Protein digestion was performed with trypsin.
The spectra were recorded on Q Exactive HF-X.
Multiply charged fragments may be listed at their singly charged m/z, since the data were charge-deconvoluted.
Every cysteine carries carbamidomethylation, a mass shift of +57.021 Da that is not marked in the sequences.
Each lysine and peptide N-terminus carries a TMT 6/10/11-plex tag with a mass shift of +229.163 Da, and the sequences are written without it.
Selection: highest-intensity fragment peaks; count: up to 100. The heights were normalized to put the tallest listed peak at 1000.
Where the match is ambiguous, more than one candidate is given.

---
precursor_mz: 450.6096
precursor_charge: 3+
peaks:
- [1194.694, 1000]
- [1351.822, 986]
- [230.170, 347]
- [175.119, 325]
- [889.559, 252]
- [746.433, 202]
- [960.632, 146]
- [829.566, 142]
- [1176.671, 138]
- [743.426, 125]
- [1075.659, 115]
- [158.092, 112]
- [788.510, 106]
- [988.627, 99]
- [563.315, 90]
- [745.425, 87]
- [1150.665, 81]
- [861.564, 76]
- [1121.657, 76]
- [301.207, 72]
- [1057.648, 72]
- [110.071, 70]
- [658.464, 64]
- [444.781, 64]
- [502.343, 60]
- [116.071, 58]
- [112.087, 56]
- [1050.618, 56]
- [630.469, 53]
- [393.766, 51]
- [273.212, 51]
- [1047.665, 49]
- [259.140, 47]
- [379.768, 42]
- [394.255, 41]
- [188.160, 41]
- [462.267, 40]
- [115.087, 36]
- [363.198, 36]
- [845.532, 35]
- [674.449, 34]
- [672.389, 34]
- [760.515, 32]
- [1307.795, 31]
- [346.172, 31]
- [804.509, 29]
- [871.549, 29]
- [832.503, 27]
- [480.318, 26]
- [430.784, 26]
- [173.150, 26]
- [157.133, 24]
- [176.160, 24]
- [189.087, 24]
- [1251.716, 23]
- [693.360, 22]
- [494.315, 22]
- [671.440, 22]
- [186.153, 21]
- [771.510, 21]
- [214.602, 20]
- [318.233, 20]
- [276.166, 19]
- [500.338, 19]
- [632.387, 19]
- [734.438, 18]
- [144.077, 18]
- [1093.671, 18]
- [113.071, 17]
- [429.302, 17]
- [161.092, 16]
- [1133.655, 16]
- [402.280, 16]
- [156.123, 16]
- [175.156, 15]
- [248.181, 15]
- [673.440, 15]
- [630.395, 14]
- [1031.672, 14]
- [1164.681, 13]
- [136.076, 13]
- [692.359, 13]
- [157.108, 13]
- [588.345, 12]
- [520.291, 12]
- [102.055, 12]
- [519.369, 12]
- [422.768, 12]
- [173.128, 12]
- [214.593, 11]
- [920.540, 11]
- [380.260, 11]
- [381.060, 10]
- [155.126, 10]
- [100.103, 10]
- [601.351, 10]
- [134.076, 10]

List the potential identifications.
AKETVSTR
Reliability: 99%

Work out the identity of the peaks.
175.119: y1
276.166: y2
363.198: y3
462.267: y4
563.315: y5
692.359: y6
301.207: b1
658.464: b2
394.255: b3^2
444.781: b4^2
494.315: b5^2
157.108: y1-18
158.092: y1-17
259.140: y2-17
346.172: y3-17
273.212: a1
630.469: a2
102.055: immonium E
112.087: immonium R-17
230.170: intact tag

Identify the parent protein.
Specifically androgen-regulated gene protein (SARG, Q9BW04), residues 251 to 258.

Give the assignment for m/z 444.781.
The ion at m/z 444.781 is b4^2, corresponding to the first 4 residues (AKET), charge 2+.

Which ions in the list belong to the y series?
y1, y2, y3, y4, y5 and y6.